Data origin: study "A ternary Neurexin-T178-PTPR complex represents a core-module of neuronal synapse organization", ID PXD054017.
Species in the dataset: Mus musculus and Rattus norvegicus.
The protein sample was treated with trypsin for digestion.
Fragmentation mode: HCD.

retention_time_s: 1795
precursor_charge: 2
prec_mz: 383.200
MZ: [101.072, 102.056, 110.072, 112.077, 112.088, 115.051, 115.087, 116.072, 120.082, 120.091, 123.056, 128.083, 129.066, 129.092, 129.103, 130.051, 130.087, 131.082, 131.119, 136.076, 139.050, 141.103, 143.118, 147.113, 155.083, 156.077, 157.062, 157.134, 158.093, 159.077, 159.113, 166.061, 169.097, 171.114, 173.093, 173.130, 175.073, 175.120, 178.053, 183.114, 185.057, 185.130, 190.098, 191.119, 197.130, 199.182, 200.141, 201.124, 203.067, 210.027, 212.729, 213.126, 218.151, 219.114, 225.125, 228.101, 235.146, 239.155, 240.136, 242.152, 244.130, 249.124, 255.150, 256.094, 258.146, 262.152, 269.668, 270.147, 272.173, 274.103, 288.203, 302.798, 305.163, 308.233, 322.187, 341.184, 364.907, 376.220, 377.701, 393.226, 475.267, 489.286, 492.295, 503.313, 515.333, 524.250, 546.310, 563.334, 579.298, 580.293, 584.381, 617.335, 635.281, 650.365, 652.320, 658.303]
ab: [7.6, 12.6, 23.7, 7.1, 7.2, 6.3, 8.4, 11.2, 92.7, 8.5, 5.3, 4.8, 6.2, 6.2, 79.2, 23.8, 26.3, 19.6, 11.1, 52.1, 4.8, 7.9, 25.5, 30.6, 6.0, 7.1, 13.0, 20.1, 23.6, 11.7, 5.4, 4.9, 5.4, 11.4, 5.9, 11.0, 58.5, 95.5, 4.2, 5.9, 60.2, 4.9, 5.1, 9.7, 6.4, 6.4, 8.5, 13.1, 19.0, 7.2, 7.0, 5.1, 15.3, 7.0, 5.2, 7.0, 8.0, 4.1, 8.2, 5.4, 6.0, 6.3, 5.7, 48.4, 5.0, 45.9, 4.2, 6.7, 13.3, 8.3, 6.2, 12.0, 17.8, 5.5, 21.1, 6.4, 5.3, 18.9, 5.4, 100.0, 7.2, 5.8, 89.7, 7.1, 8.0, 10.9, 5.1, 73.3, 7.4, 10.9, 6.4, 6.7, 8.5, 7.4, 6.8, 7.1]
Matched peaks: {"y3+": 393.226, "y1+": 175.120, "imm F": 120.082, "y4+": 492.295, "y5+": 563.334, "b2-H2O+": 185.057, "a2+": 175.073, "b3-H2O+": 256.094, "AV-CO internal": 143.118, "y1-NH3+": 158.093, "y2+": 322.187, "SA-CO internal": 131.082, "b2+": 203.067, "y2-NH3+": 305.163, "SA internal": 159.077, "AV internal": 171.114, "AF-CO internal": 191.119, "b3+": 274.103, "SAV-H2O internal": 240.136, "y6+": 650.365, "imm R-NH3": 112.088, "y4-NH3+": 475.267, "AF internal": 219.114, "AVA internal": 242.152, "y5-NH3+": 546.310, "SAV internal": 258.146}
Peptide: DSAVAFR (very high, 99%)
Modifications: none; Share of listed intensity explained: 52%; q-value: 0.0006; Measured neutral mass: 764.385 Da; Order taken from the database: none